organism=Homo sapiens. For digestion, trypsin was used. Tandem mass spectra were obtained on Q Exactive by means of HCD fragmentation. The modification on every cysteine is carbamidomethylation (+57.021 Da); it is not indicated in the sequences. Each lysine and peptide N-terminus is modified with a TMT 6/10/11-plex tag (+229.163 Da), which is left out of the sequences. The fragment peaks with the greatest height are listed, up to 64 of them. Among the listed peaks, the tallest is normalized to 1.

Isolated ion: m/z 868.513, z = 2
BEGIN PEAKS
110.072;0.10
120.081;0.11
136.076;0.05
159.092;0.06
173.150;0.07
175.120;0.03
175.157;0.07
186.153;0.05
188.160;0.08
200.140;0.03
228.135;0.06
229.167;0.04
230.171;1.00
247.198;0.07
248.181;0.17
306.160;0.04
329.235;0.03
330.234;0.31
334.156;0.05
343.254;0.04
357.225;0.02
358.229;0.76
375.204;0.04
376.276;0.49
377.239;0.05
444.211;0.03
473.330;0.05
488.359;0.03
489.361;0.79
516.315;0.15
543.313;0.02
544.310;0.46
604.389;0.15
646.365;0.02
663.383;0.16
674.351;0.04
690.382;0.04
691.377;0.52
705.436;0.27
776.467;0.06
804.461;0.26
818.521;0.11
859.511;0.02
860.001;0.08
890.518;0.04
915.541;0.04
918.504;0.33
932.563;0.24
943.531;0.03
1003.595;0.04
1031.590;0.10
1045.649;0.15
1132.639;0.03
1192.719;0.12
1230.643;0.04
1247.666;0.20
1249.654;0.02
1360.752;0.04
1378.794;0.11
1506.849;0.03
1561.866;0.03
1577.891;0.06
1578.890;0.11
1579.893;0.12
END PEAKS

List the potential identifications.
QWFINITDIK
Posterior probability: 99%

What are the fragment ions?
| m/z | ion |
|---|---|
| 230.171 | whole tag |
| 489.361 | y2 |
| 358.229 | b1 |
| 691.377 | b3 |
| 376.276 | y1 |
| 544.310 | b2 |
| 918.504 | b5 |
| 330.234 | a1 |
| 705.436 | y4 |
| 804.461 | b4 |
| 932.563 | y6 |
| 1247.666 | b8 |
| 663.383 | a3 |
| 516.315 | a2 |
| 1045.649 | y7 |
| 604.389 | y3 |
| 1192.719 | y8 |
| 120.081 | imm F |
| 818.521 | y5 |
| 1378.794 | y9 |
| 1031.590 | b6 |
| 860.001 | precursor-NH3²⁺ |
| 228.135 | internal-IN |
| 776.467 | a4 |
| 159.092 | imm W |
| 334.156 | internal-WF |
| 1230.643 | b8-NH3 |
| 306.160 | internal-WF-CO |
| 915.541 | y6-NH3 |
| 1360.752 | b9 |
| 674.351 | b3-NH3 |
| 375.204 | internal-FIN |
| 1003.595 | a6 |
| 1132.639 | b7 |
| 200.140 | internal-IN-CO |
| 444.211 | internal-NITD |
| 859.511 | precursor-H2O²⁺ |

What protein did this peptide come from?
Isoleucine--tRNA ligase, mitochondrial (IARS2, Q9NSE4), residues 480 to 489.

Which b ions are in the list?
b1, b2, b3, b4, b5, b6, b7, b8 and b9.